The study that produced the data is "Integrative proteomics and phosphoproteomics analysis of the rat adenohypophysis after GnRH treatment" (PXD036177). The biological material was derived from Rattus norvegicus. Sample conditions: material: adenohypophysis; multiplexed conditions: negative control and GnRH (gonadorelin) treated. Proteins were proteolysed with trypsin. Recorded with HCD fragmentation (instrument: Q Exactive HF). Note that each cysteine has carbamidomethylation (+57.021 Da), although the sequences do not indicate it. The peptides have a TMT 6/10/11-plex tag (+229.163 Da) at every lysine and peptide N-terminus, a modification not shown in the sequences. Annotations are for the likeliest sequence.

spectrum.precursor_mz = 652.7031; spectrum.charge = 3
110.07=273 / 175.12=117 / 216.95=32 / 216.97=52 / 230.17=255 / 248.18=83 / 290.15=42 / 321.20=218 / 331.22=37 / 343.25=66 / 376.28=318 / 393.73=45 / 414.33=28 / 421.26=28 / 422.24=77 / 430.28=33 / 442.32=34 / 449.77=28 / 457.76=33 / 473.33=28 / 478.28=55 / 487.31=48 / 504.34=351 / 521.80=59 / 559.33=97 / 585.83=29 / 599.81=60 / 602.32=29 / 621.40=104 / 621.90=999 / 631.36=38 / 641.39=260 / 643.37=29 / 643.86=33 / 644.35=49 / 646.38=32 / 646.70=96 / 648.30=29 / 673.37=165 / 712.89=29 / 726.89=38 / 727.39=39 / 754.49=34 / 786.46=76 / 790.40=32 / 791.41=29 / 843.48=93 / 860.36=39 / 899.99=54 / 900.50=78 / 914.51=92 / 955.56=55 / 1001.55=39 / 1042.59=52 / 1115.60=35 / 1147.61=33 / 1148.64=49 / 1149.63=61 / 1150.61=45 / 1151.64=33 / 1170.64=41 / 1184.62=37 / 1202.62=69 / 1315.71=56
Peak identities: 376.28 y1, 504.34 y2, 641.39 y3, 321.20 y3(2+), 754.49 y4, 421.26 y5(2+), 449.77 y6(2+), 955.56 y7, 478.28 y7(2+), 1042.59 y8, 521.80 y8(2+), 1170.64 y10, 585.83 y10(2+), 331.22 b1, 559.33 b3, 673.37 b4, 786.46 b5, 843.48 b6, 914.51 b7, 1001.55 b8, 1115.60 b10, 1202.62 b11, 1315.71 b12, 726.89 b13(2+), 487.31 y2-NH3, 1184.62 b11-H2O, 646.70 precursor-H2O(3+), 110.07 immonium H, 230.17 tag ion, 727.39 b13(2+) 13C
Best match: TIDNLGASGGSLHQK
Match probability: 99%
Chemical formula: C78[13C]8H144N22[15N]2O27 | Cleavages seen: 13 of 14 | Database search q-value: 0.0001